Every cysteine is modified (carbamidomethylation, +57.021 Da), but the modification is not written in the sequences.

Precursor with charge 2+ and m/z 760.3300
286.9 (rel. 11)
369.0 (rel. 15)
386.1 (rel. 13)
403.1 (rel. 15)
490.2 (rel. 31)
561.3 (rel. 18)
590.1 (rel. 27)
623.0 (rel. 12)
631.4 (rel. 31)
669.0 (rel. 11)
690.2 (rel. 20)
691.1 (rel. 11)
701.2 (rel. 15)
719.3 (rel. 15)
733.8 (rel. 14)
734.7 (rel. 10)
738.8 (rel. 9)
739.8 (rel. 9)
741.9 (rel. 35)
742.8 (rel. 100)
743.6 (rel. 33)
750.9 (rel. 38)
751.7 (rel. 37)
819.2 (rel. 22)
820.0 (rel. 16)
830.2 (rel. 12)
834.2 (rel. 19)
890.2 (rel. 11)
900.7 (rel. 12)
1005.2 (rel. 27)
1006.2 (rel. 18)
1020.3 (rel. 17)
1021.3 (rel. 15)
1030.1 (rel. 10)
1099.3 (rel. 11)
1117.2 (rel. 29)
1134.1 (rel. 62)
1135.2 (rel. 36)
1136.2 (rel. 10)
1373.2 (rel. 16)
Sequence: GNDVEDAEEASGAQK
Chance of being right: 99%
Molecular formula: C59H94N18O29; Calculated monoisotopic mass: 1518.6434 Da; Explained intensity: 51%; Cleavages seen: 10 of 14; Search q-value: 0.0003; Species: Ceratopteris richardii; Residues the ladder does not order: G1-D3, G12-Q14
Interpreted peaks: 403.1 -> y4 | 490.2 -> y5 | 561.3 -> y6 | 690.2 -> y7 | 819.2 -> y8 | 890.2 -> y9 | 1005.2 -> y10 | 1134.1 -> y11 | 286.9 -> b3 | 386.1 -> b4 | 701.2 -> b7 | 830.2 -> b8 | 1030.1 -> b10 | 1117.2 -> b11 | 1373.2 -> b14 | 369.0 -> b4-17 | 1099.3 -> b11-18 | 750.9 -> prec-18^2 | 691.1 -> y7 13C | 1006.2 -> y10 13C | 1135.2 -> y11 13C

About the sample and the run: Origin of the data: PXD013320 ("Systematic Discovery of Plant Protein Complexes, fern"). The sample was taken from Ceratopteris richardii. Conditions of this sample: run type: fraction series; material: frond extract; extract: native extract, size exclusion chromatography. Proteins were subjected to digestion with trypsin. Instrument of acquisition: Orbitrap Fusion. Fragment m/z values are accurate only to about 0.5.